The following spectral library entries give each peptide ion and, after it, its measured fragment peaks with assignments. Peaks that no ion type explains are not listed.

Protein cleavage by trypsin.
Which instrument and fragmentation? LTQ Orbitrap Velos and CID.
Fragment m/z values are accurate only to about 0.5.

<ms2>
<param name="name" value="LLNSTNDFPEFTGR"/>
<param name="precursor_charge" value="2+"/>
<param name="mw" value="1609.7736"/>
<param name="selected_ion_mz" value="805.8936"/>
<mz>333.19 480.15 609.30 706.35 741.34 742.35 853.44 854.40 887.41 888.42 905.42 968.44 969.44 1082.47 1083.53 1183.49 1270.51 1384.67</mz>
<h>7 10 6 100 16 7 36 7 12 20 16 19 8 26 8 18 11 7</h>
<ann>"y3" "y4" "y5" "y6" "b7-NH3" "b7-NH3 iso1" "y7" "y7 iso1" "b8-H2O" "b8-NH3" "b8" "y8" "y8 iso1" "y9" "y9 iso1" "y10" "y11" "y12"</ann>
</ms2>
How sure: confident

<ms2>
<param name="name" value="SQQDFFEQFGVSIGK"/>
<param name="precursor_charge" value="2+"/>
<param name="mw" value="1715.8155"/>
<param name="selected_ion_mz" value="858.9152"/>
<mz>317.18 404.21 405.16 459.13 503.25 560.33 561.35 588.14 606.24 707.43 708.43 735.41 736.35 751.27 753.31 754.49 815.38 835.49 836.59 882.39 946.58 964.51 965.46 1010.31 1011.32 1111.51 1112.53 1139.51 1140.46 1157.41 1158.55 1196.37 1214.39 1215.51 1258.58 1259.61 1295.58 1313.52 1314.63 1373.75 1374.64 1382.62 1400.52 1495.64 1496.70 1501.64 1502.61 1513.63 1514.72</mz>
<h>7 66 8 7 10 60 9 13 23 57 11 9 11 39 20 7 8 53 23 13 6 92 25 21 11 100 27 8 9 38 12 7 11 6 41 14 18 77 27 41 19 8 10 29 10 25 11 22 11</h>
<ann>"y3" "y4" "y4 iso1" "b4" "y5" "y6" "y6 iso1" "b5-H2O" "b5" "y7" "y7 iso1" "b6-H2O" "b6-NH3" "y13 2+" "b6" "b6 iso1" "y14 2+" "y8" "y8 iso1" "b7" "y9-H2O" "y9" "y9 iso1" "b8" "b8 iso1" "y10" "y10 iso1" "b9-H2O" "b9-NH3" "b9" "b9 iso1" "b10-H2O" "b10" "b10 iso1" "y11" "y11 iso1" "b11-H2O" "b11" "b11 iso1" "y12" "y12 iso1" "b12-H2O" "b12" "b13-H2O" "b13-H2O iso1" "y13" "y13 iso1" "b13" "b13 iso1"</ann>
</ms2>
How sure: confident

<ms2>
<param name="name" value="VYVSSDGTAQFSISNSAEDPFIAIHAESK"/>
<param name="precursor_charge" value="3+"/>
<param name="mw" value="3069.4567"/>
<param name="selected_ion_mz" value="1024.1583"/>
<mz>571.26 651.39 684.38 755.35 756.40 791.31 858.64 958.69 991.41 997.53 1032.33 1096.29 1112.59 1113.68 1131.82 1155.51 1158.66 1182.54 1210.85 1268.40 1311.81 1337.49 1355.44 1404.89</mz>
<h>7 5 8 21 11 8 17 28 13 7 15 30 22 11 45 8 20 21 59 31 38 7 100 59</h>
<ann>"y5" "b6" "y6" "y7" "y7 iso1" "b8-H2O" "y16 2+" "y18 2+" "b10-NH3 or y28 3+" "y9-H2O" "y19 2+" "y20 2+" "y10" "y10 iso1" "y21 2+" "b11" "b22 2+" "y22 2+" "y23 2+" "y24 2+" "y25 2+" "b13-H2O" "b13 or y26 2+" "y27 2+"</ann>
</ms2>
How sure: confident

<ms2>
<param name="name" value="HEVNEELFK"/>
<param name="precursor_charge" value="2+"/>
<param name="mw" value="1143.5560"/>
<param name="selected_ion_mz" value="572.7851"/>
<mz>239.10 249.06 267.08 276.15 294.15 348.13 366.14 407.29 408.29 480.24 518.34 536.33 537.38 609.26 610.33 665.33 738.27 739.35 779.41 780.44 823.40 851.39 852.41 878.45 879.45 970.46 989.56 998.42 999.46 1007.47 1008.48</mz>
<h>6 16 31 3 15 16 6 15 3 4 4 14 5 14 3 5 27 8 26 9 5 39 12 100 38 4 4 24 11 51 24</h>
<ann>"a2" "b2-H2O" "b2" "y2-H2O" "y2" "b3-H2O" "b3" "y3" "y3 iso1" "b4" "y4-H2O" "y4" "y4 iso1" "b5" "b5 iso1" "y5" "b6" "b6 iso1" "y6" "y6 iso1" "a7" "b7" "b7 iso1" "y7" "y7 iso1" "a8" "y8-H2O" "b8" "b8 iso1" "y8" "y8 iso1"</ann>
</ms2>
How sure: confident

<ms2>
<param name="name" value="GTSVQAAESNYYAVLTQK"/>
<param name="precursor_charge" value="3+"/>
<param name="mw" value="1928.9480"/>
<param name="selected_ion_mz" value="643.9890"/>
<mz>376.21 489.33 490.31 544.31 554.71 588.29 589.38 593.96 615.35 616.33 659.42 660.43 671.96 694.00 721.54 726.30 729.59 744.43 778.00 793.59 822.45 823.47 828.58 945.52 985.63 1108.41 1109.52</mz>
<h>38 48 19 18 32 66 20 50 40 14 100 36 37 38 69 13 42 24 67 44 66 29 41 14 21 30 14</h>
<ann>"y3" "y4" "y4 iso1" "b6" "b11 2+" "y5" "y5 iso1" "y10 2+" "b7" "b7 iso1" "y6" "y6 iso1" "b13 2+" "y12 2+" "b14 2+" "b8-H2O" "y13 2+" "b8" "b15 2+" "y14 2+" "y7" "y7 iso1" "b16 2+" "b10" "y8" "b11" "b11 iso1"</ann>
</ms2>
How sure: confident

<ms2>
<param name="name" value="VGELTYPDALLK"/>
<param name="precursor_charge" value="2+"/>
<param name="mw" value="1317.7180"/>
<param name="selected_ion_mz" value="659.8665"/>
<mz>260.22 286.10 371.26 373.29 399.23 444.36 472.31 482.27 500.31 559.37 601.45 635.34 645.37 646.32 650.75 802.48 819.52 820.50 902.54 920.53 921.56 1015.62 1033.58 1034.67 1041.55 1059.60 1154.58 1172.57 1219.67</mz>
<h>3 13 8 4 16 25 5 31 13 4 8 4 29 6 39 8 100 17 3 98 19 3 23 6 3 4 5 6 4</h>
<ann>"y2" "b3" "a4" "y3" "b4" "y4" "a5" "b5-H2O" "b5" "y5" "y11-H2O 2+" "a6" "b6-H2O" "b6-H2O iso1" "parent-H2O 2+" "y7-NH3" "y7" "y7 iso1" "y8-H2O" "y8" "y8 iso1" "y9-H2O" "y9" "y9 iso1" "b10-H2O" "b10" "b11-H2O" "b11" "y11"</ann>
</ms2>
How sure: confident